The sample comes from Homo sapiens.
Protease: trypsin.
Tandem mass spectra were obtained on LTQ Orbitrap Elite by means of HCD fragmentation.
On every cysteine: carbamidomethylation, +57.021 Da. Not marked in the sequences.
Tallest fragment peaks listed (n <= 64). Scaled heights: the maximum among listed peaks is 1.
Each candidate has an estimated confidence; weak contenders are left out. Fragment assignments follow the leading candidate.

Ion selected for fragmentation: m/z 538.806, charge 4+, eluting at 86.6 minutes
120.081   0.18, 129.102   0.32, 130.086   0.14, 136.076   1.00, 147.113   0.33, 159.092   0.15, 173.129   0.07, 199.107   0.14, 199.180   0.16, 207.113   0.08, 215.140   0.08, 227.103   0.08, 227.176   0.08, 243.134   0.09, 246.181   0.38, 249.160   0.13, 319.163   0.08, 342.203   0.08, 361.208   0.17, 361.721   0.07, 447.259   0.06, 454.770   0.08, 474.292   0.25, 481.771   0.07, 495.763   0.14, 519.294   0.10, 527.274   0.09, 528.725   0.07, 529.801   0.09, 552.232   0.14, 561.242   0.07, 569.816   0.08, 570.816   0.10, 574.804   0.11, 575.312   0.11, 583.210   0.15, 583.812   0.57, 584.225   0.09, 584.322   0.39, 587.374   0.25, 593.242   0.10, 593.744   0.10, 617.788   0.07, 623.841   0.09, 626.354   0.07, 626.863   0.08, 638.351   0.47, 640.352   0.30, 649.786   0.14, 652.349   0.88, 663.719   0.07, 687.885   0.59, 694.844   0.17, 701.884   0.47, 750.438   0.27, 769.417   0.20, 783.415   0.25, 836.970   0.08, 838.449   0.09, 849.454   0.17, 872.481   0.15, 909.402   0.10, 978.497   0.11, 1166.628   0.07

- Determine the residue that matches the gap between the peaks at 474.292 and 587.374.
  The observed gap, 113.082, agrees with the residue mass of leucine or isoleucine (L/I), 113.084.

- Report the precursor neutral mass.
  Computed: 2151.195 Da. Method: (m/z − 1.00728) × 4.

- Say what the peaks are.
  147.113 (y1), 246.181 (y2), 361.208 (y3), 474.292 (y4), 587.374 (y5), 575.312 (y10++), 663.719 (y17+++), 623.841 (b10++), 652.349 (b11++), 701.884 (b12++), 783.415 (b13++), 129.102 (y1-H2O), 130.086 (y1-NH3), 207.113 (a2), 199.180 (internal LI-CO), 227.176 (internal LI), 342.203 (internal LID), 120.081 (immonium F), 136.076 (immonium Y)

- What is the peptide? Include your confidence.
  YAVRFIPRENGVYLIDVK
P(correct): 99%

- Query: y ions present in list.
  y1, y2, y3, y4, y5, y10 and y17.

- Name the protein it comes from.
  Filamin-A (FLNA, P21333), residues 2388 to 2405.

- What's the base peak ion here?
  The peak at m/z 136.076 is the ion immonium Y, which here means the immonium ion of tyrosine.

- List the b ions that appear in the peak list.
  b10, b11, b12 and b13.